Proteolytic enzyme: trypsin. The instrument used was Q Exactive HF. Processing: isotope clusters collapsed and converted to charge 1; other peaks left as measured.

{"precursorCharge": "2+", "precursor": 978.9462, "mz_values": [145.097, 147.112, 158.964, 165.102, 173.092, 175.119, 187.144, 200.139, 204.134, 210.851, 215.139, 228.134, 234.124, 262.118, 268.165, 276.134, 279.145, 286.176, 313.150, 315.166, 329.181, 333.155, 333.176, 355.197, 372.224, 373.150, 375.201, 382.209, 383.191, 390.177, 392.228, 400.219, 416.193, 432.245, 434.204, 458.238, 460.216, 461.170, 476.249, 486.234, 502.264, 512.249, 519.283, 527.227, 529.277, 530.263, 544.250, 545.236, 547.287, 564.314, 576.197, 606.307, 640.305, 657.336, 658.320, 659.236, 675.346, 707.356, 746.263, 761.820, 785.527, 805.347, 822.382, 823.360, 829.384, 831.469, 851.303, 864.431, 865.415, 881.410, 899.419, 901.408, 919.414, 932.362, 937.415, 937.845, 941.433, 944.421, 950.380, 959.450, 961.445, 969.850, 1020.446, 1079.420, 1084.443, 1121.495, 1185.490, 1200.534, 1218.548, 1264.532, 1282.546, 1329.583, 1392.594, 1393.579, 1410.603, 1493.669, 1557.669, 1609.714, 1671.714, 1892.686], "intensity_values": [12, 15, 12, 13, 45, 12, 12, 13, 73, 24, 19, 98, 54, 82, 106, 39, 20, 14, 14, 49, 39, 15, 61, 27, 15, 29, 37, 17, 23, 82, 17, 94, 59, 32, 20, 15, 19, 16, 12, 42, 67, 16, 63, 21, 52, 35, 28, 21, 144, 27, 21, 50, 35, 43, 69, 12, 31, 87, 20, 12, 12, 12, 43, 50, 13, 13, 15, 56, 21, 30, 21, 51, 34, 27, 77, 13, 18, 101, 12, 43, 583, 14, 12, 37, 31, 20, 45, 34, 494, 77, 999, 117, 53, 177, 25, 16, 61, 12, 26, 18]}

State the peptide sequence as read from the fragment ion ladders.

The neutral mass is 1955.878 Da for the 2+ precursor at m/z 978.9462.

y ladder from the C-terminus, baseline water + proton = 19.018:
y1 147.112: +128.094 = K
y2 204.134: +57.022 = G
y3 333.176: +129.042 = E
y4 432.245: +99.069 = V
y6 606.307: +174.062 = a mass that would fit S + S
y7 707.356: +101.049 = T
y8 822.382: +115.026 = D
y9 937.415: +115.033 = D
y10 1084.443: +147.028 = M(+15.99)
y11 1185.490: +101.047 = T
y12 1282.546: +97.056 = P
y13 1410.603: +128.057 = Q
y14 1557.669: +147.066 = F
y15 1671.714: +114.045 = N
Last y ion to whole peptide (MH+): 285.17 = a gap that this step does not resolve

b ions: N-terminus first, starting mass one proton (1.007):
b2 173.092: +172.085 = a gap consistent with A + T
b3 286.176: +113.084 = L/I
b4 400.219: +114.043 = N
b5 547.287: +147.068 = F
b6 675.346: +128.059 = Q

That gives [172.085]LNFQPTM(+15.99)DDT[174.062]VEGK; these steps do not settle the rest. Any L could be I.

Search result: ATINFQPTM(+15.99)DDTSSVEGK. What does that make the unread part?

- AT: calculated 172.085, observed 172.085
- SS: calculated 174.064, observed 174.062
The peptide's calculated mass is 1955.878 Da.

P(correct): 0.99
Fragment matches: y1 +K = 147.112, y2 +G = 204.134, y3 +E = 333.176, y4 +V = 432.245, y6 +SS = 606.307, y7 +T = 707.356, y8 +D = 822.382, y9 +D = 937.415, y10 +M(+15.99) = 1084.443, y11 +T = 1185.490, y12 +P = 1282.546, y13 +Q = 1410.603, y14 +F = 1557.669, y15 +N = 1671.714, b2 +AT = 173.092, b3 +I = 286.176, b4 +N = 400.219, b5 +F = 547.287, b6 +Q = 675.346, y3-18 = 315.166, y10-64 = 1020.446, y11-64 = 1121.495, y12-64 = 1218.548, y12-18 = 1264.532, y13-18 = 1392.594, y13-17 = 1393.579, y14-64 = 1493.669, b3-18 = 268.165, b4-18 = 382.209, b4-17 = 383.191, b5-18 = 529.277, b5-17 = 530.263, b6-18 = 657.336, b6-17 = 658.320, a2 = 145.097, a4 = 372.224, internal TI-28 = 187.144, internal IN-28 = 200.139, internal TI = 215.139, internal IN = 228.134, internal NF-28 = 234.124, internal NF = 262.118, internal FQ = 276.134, internal TIN = 329.181, internal INF = 375.201, internal NFQ = 390.177, internal PTM(+15.99)D = 461.170, internal TINF = 476.249, internal PTM(+15.99)DD = 576.197